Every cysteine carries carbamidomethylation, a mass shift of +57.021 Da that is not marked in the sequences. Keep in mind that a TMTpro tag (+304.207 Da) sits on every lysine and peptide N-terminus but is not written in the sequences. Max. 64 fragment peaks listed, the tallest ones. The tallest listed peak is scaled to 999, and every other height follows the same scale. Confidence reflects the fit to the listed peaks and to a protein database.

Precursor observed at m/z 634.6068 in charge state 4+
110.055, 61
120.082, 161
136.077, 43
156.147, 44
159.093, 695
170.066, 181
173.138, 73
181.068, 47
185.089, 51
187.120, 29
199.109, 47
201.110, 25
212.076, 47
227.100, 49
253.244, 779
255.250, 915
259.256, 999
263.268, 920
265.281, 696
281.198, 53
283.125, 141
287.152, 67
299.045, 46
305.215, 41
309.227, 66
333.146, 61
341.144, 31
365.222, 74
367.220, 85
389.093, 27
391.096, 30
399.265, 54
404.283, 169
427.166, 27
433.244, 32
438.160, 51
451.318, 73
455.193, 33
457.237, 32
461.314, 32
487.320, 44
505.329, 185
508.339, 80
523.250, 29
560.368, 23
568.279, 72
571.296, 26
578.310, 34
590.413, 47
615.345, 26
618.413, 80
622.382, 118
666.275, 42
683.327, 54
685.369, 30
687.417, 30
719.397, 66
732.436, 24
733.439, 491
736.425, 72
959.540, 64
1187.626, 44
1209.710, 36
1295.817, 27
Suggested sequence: VTIDPENNLISIWNNGK
Est. probability: 0.99
Elemental formula: C101[13C]14H185N25[15N]4O34; Calculated monoisotopic mass: 2534.3990 Da; Precursor error: -0.4 ppm; Backbone bonds with an ion: 10 of 16; Species: Cricetulus griseus; Neutral mass: 2534.398 Da
Fragment matches: immonium W = 159.093; intact tag = 305.215; internal-PEN = 341.144; b1 = 404.283; y1 = 451.318; b2-H2O = 487.320; b2 = 505.329; y2 = 508.339; a3 = 590.413; b3 = 618.413; y3 = 622.382; y4-NH3 = 719.397; b4 = 733.439; y4 = 736.425; b6 = 959.540; b8 = 1187.626

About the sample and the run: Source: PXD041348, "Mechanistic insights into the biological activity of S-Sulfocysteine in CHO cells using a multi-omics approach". organism=Cricetulus griseus. Experimental condition: run type: fraction series; strain: CHO-K1 GS; material: cells; extract: tryptic peptides, high pH reversed-phase fraction; fraction: fraction 4. Proteolytic enzyme: trypsin. Analysis was carried out on timsTOF Pro.